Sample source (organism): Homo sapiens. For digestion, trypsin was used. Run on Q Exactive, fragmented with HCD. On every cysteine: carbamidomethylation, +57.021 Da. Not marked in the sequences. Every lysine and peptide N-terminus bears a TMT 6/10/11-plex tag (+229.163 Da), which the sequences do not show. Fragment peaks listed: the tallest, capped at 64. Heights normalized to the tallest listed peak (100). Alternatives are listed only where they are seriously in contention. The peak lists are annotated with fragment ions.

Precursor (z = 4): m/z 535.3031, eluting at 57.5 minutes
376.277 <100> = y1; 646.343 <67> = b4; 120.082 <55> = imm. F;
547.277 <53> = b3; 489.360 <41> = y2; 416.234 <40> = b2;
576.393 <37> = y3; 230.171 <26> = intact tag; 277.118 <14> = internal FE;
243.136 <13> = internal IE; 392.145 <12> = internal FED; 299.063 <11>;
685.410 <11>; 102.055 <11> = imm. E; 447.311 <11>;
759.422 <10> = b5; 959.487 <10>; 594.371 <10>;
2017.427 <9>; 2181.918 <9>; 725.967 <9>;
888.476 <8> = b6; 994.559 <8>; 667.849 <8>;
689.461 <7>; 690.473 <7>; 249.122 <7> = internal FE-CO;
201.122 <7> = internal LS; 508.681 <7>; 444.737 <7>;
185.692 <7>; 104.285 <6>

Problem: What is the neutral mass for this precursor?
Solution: Subtract 1.00728 from the m/z and multiply the result by 4: 2137.183 Da.

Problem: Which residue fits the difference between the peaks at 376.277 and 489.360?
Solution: Gap 113.083: leucine or isoleucine (L/I), residue mass 113.084.

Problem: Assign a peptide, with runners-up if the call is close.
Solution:
1) ADMVIEAVFEDLSLK - confident, 99%